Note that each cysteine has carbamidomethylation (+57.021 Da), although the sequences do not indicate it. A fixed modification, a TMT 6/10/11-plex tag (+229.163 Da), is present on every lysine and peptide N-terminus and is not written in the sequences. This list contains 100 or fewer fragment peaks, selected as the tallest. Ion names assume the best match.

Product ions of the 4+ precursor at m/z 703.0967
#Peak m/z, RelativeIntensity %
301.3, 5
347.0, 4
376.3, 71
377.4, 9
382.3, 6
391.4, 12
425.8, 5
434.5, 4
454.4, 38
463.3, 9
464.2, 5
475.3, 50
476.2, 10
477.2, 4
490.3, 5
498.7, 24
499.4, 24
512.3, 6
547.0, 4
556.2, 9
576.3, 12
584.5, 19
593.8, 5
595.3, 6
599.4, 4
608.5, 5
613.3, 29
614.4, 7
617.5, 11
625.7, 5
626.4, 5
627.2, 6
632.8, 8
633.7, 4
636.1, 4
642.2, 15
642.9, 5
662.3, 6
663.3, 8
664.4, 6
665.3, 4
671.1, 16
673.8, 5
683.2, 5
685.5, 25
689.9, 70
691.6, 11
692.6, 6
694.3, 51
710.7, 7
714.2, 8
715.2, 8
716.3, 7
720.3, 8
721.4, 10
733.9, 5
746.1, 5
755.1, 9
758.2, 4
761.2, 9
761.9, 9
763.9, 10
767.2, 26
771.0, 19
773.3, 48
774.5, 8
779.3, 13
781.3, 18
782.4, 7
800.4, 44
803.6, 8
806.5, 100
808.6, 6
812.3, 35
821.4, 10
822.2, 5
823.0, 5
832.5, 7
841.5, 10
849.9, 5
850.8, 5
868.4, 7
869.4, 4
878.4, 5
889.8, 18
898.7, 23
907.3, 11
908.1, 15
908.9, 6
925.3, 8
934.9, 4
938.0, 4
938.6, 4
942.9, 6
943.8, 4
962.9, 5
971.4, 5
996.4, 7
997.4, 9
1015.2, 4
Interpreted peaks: 376.3 y1 +K, 475.3 y2 +V, 576.3 y3 +T, 663.3 y4 +S, 720.3 y5 +G, 763.9 y13^2, 821.4 y14^2 +D, 849.9 y15^2 +G, 942.9 y17^2 +AN(+0.98), 971.4 y18^2 +G, 512.3 b3 +APN, 613.3 b4 +T, 781.3 b6 +PA, 868.4 b7 +S, 925.3 b8 +G, 996.4 b9 +A, 595.3 b4-H2O, 771.0 b15-H2O^2, 907.3 y16^2 or b8-H2O, 377.4 y1 isotope, 476.2 y2 isotope, 614.4 b4 isotope, 782.4 b6 isotope, 869.4 b7 isotope
Peptide candidates:
#1 APNTPASGAN(+0.98)GDGSMSQTQSGSTVK (fairly confident)
PTMs: deamidation on N10; Elemental formula: C108[13C]8H191N31[15N]2O45S; Calculated mass: 2808.3602 Da; Matched intensity: 26%; Bond coverage: 14 of 24; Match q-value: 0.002; From protein: Protease 1 (P15636); Location: 287-311; Neutral mass: 2808.358 Da

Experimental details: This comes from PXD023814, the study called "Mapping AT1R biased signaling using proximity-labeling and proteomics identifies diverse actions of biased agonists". This sample is of Homo sapiens origin. enzyme=trypsin. Dissociation method: CID. The fragment scans are low resolution (about ±0.5 m/z).